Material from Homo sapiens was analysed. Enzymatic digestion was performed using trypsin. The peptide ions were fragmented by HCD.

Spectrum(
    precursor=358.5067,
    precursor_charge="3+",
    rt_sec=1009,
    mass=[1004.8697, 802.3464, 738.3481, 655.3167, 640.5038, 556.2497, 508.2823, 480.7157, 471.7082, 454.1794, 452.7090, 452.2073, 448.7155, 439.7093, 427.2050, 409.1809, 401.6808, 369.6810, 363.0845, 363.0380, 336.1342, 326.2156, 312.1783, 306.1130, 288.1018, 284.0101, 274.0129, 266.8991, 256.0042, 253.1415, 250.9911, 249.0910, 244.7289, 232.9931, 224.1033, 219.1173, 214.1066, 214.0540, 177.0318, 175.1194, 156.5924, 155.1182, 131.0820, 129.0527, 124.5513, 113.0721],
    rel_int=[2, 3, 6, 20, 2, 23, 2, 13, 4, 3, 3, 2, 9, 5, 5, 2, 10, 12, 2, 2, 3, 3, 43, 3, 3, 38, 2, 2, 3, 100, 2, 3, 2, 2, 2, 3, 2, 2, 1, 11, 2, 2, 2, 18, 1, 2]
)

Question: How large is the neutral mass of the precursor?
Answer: That works out to 1072.498 Da: (m/z − 1.00728) × 3.

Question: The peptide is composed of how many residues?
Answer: The peptide has 9 residues.

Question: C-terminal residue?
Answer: Arginine (R).

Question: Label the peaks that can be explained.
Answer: [(175.12, "y1"), (312.18, "y2"), (156.59, "y2++"), (427.21, "y3"), (214.11, "y3++"), (556.25, "y4"), (655.32, "y5"), (802.35, "y6"), (401.68, "y6++"), (452.21, "y7++"), (480.72, "y8++"), (369.68, "y6-CH4SO++"), (448.72, "y8-CH4SO++"), (471.71, "y8-H2O++"), (288.10, "int GTM[Oxidation]-H2O"), (306.11, "int GTM[Oxidation]")]

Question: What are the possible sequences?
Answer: IGTM[Oxidation]VEDHR (0.99)